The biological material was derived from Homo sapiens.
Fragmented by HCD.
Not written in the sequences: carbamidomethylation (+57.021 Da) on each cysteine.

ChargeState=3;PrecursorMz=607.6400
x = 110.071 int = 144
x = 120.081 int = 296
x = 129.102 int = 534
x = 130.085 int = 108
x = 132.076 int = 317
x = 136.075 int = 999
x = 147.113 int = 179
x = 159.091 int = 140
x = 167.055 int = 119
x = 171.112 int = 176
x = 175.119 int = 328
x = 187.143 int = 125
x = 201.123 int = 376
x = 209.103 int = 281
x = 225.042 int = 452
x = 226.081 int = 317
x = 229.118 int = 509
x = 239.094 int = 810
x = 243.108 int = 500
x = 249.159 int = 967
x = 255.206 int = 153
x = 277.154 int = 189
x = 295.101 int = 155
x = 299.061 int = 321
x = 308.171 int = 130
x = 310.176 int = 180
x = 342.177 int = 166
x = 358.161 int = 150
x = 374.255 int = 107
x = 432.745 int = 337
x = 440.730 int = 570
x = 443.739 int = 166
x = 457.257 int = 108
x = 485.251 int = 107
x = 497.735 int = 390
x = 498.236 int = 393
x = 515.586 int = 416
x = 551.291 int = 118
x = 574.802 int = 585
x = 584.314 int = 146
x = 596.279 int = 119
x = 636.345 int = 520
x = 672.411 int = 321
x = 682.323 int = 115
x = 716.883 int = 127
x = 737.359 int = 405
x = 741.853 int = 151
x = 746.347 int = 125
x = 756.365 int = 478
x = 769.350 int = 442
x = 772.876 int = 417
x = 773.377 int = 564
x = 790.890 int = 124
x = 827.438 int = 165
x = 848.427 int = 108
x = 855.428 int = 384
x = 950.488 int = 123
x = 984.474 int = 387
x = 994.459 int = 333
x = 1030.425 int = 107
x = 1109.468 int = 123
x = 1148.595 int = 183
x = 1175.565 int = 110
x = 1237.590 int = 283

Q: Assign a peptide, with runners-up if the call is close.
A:
1) YIAHVKDPQSGEWYK (90%)

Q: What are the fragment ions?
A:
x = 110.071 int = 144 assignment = imm(H)
x = 120.081 int = 296 assignment = unassigned
x = 129.102 int = 534 assignment = y1-H2O
x = 130.085 int = 108 assignment = y1-NH3
x = 132.076 int = 317 assignment = unassigned
x = 136.075 int = 999 assignment = imm(Y)
x = 147.113 int = 179 assignment = y1
x = 159.091 int = 140 assignment = imm(W)
x = 167.055 int = 119 assignment = unassigned
x = 171.112 int = 176 assignment = unassigned
x = 175.119 int = 328 assignment = unassigned
x = 187.143 int = 125 assignment = unassigned
x = 201.123 int = 376 assignment = unassigned
x = 209.103 int = 281 assignment = unassigned
x = 225.042 int = 452 assignment = unassigned
x = 226.081 int = 317 assignment = unassigned
x = 229.118 int = 509 assignment = unassigned
x = 239.094 int = 810 assignment = unassigned
x = 243.108 int = 500 assignment = unassigned
x = 249.159 int = 967 assignment = a2
x = 255.206 int = 153 assignment = unassigned
x = 277.154 int = 189 assignment = b2
x = 295.101 int = 155 assignment = unassigned
x = 299.061 int = 321 assignment = unassigned
x = 308.171 int = 130 assignment = int. AHV
x = 310.176 int = 180 assignment = y2
x = 342.177 int = 166 assignment = unassigned
x = 358.161 int = 150 assignment = unassigned
x = 374.255 int = 107 assignment = unassigned
x = 432.745 int = 337 assignment = unassigned
x = 440.730 int = 570 assignment = unassigned
x = 443.739 int = 166 assignment = unassigned
x = 457.257 int = 108 assignment = a4
x = 485.251 int = 107 assignment = b4
x = 497.735 int = 390 assignment = y8++
x = 498.236 int = 393 assignment = y8++ M+1
x = 515.586 int = 416 assignment = y13+++
x = 551.291 int = 118 assignment = unassigned
x = 574.802 int = 585 assignment = unassigned
x = 584.314 int = 146 assignment = b5
x = 596.279 int = 119 assignment = unassigned
x = 636.345 int = 520 assignment = unassigned
x = 672.411 int = 321 assignment = unassigned
x = 682.323 int = 115 assignment = y5
x = 716.883 int = 127 assignment = unassigned
x = 737.359 int = 405 assignment = y12++
x = 741.853 int = 151 assignment = unassigned
x = 746.347 int = 125 assignment = unassigned
x = 756.365 int = 478 assignment = b13++
x = 769.350 int = 442 assignment = y6
x = 772.876 int = 417 assignment = y13++
x = 773.377 int = 564 assignment = y13++ M+1
x = 790.890 int = 124 assignment = unassigned
x = 827.438 int = 165 assignment = b7
x = 848.427 int = 108 assignment = unassigned
x = 855.428 int = 384 assignment = unassigned
x = 950.488 int = 123 assignment = unassigned
x = 984.474 int = 387 assignment = unassigned
x = 994.459 int = 333 assignment = y8
x = 1030.425 int = 107 assignment = unassigned
x = 1109.468 int = 123 assignment = unassigned
x = 1148.595 int = 183 assignment = unassigned
x = 1175.565 int = 110 assignment = unassigned
x = 1237.590 int = 283 assignment = y10